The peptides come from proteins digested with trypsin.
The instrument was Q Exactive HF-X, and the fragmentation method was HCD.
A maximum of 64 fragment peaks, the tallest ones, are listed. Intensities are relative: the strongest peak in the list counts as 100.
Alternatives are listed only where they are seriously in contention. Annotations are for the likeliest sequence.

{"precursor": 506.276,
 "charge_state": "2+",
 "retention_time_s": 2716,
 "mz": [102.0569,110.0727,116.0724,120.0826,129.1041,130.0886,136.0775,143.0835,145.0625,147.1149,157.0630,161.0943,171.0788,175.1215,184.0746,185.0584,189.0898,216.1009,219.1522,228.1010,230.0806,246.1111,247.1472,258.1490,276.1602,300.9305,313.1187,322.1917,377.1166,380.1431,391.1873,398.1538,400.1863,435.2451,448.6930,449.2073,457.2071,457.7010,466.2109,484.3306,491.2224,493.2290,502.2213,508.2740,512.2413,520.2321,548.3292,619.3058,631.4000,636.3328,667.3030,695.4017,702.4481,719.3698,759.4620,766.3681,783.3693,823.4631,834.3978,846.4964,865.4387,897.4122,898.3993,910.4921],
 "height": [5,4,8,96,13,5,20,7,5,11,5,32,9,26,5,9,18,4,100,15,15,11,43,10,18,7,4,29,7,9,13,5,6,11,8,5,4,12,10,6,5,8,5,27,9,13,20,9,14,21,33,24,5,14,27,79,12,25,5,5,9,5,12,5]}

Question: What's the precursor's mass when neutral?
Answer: Subtract 1.00728 from the m/z and multiply the result by 2: 1010.537 Da.

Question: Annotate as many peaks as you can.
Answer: 175.12 y1 +R, 435.25 y3 +M[+15.9949]L, 548.33 y4 +I, 695.40 y5 +F, 823.46 y7 +GA, 910.49 y8 +S, 189.09 b2 +TS, 246.11 b3 +G, 484.33 y4-CH4SO, 631.40 y5-CH4SO, 759.46 y7-CH4SO, 846.50 y8-CH4SO, 171.08 b2-H2O, 228.10 b3-H2O, 161.09 a2, 216.10 internal-SGA, 120.08 imm F

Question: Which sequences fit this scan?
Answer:
1. TSGAFIM[+15.9949]LR [almost certain]
Apparently also in the isolation window: FVVFEDEK (2+, m/z 506.76): 147.11 y1, 247.15 b2, 276.16 y2, 391.19 y3, 520.23 y4, 667.30 y5, 766.37 y6, 865.44 y7